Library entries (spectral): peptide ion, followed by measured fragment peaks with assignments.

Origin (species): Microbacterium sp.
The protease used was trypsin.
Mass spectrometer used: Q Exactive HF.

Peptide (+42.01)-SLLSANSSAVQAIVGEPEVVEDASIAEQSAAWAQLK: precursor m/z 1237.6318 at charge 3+
-----
260.197	14 y2
286.142	7 int(VGE)
326.170	31 int(PEV)
328.221	8 a3
356.219	46 b3
360.152	11 int(SANS)
371.230	9 y3-NH3
388.255	13 y3
425.238	54 b4-H2O
443.251	14 b4
459.293	61 y4
496.275	49 b5-H2O
514.284	10 b5
628.331	8 b6
645.374	47 y5
657.371	8
669.306	9 int(PEVVED)
715.364	64 b7
716.404	29 y6
740.344	14
766.368	9
784.383	9 b8-H2O
787.442	30 y7
855.414	58 b9-H2O
874.478	27 y8
972.503	24 b10
1002.538	11 y9
1131.568	36 y10
1171.592	56 b12
1202.611	100 y11
1315.700	13 y12
1316.727	9
1402.730	27 y13
1588.792	8 y15
1717.864	11
1718.822	9
1816.909	10 y17
2142.069	29 y20
2328.155	11 y22
-----
Reliability: confident, 99%

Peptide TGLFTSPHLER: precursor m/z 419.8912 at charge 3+
-----
119.237	7
120.081	100 immonium F
131.081	29 a2
143.118	23
159.076	29 b2
161.092	8
175.119	10 y1
176.107	23
221.128	23
226.019	8
231.111	24
233.164	12
272.162	7 b3
277.655	8 y4++
302.563	12
326.182	13 y5++
417.245	9 y3
554.302	11 y4
651.357	63 y5
738.388	47 y6
839.435	37 y7
986.510	8 y8
-----
Reliability: confident, 99%

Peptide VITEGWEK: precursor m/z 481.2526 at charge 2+
-----
70.066	4
72.081	37 immonium V
86.097	75 immonium L/I
118.178	3
129.102	5 y1-H2O
147.112	4 y1
159.091	3 immonium W
185.165	100 a2
213.160	20 b2
214.099	4
231.097	3 int(TE)
244.106	3 int(GW)
258.145	10 y2-H2O
276.155	12 y2
288.119	4 int(TEG)
446.202	4
462.238	4 y3
519.254	23 y4
648.296	8 y5
650.329	5
749.347	65 y6
862.433	5 y7
-----
Reliability: confident, 99%